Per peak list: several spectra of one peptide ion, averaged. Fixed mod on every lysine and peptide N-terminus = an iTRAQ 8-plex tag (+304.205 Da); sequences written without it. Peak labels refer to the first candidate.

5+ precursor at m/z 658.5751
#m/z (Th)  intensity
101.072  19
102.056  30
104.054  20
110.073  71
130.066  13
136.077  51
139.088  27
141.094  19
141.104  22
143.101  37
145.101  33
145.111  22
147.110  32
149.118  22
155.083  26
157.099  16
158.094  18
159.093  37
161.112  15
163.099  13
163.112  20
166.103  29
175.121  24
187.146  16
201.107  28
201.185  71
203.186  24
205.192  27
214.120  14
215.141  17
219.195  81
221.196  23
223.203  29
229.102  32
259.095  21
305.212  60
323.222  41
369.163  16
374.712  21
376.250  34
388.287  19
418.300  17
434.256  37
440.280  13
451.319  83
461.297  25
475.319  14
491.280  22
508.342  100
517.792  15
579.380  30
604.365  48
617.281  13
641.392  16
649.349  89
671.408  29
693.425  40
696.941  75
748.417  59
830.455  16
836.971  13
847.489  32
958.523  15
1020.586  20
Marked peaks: y1 at 451.319, y2 at 508.342, y3 at 579.380, y4 at 693.425, y7 at 1020.586, b1 at 434.256, b3 at 649.349, b4 at 748.417, b5 at 847.489, b7^2+ at 696.941, b5-NH3 at 830.455, immonium E at 102.056, immonium M at 104.054, tag ion at 305.212
Plausible peptides:
1. ETNVVLKPGMTFTIEPMVNAGK - 90%
Modifications: only the fixed ones
Formula: C126[13C]21H246N35[15N]3O41S2
Monoisotopic mass: 3287.8390 Da
Cleavages seen: 10 of 21
Residues the ladder does not order: T2-N3, L6-K7, P8-E15, P16-V18

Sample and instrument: Species: Escherichia coli. Fragmentation technique: HCD.